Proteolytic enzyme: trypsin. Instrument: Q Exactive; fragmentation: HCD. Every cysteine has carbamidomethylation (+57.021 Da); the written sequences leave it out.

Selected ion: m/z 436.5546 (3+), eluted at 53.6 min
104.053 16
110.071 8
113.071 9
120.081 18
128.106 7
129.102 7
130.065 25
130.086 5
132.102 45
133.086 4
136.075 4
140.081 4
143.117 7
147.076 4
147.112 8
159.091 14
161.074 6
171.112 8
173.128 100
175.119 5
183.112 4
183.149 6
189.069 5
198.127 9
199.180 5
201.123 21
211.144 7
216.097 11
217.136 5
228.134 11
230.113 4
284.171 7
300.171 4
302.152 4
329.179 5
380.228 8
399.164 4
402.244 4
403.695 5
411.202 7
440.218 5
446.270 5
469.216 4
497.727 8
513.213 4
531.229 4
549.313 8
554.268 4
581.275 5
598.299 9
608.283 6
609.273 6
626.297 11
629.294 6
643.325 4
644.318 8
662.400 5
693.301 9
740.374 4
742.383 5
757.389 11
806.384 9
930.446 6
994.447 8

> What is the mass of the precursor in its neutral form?
The m/z less the proton mass (1.00728), all multiplied by 3, is 1306.642 Da.

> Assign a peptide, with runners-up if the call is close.
- SIIGMIDM(ox)FHK - 99%

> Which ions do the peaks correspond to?
imm. M 104.053
imm. H 110.071
imm. F 120.081
y(1)-H2O+ 129.102
y(1)-NH3+ 130.086
int IG-CO 143.117
y(1)+ 147.112
int GM-CO 161.074
int IG 171.112
a(2)+ 173.128
b(2)-H2O+ 183.112
int GM 189.069
b(2)+ 201.123
y(2)+ 284.171
int IGM 302.152
y(6)++ 403.695
y(7)++ 469.216
y(8)++ 497.727
y(9)++ 554.268
b(10)++ 581.275
y(5)+ 693.301
y(6)-CH4SO+ 742.383
y(6)+ 806.384
y(8)-CH4SO+ 930.446
y(8)+ 994.447

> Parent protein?
Protein S100-A7A (S100A7A, Q86SG5), residues 9 to 19 (other genes whose proteins hold it: 1).

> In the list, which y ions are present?
y1, y2, y5, y6, y7, y8 and y9.

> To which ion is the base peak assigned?
The peak at m/z 173.128 is assigned to a(2)+, which represents the first 2 residues (SI), charge 1+, minus CO.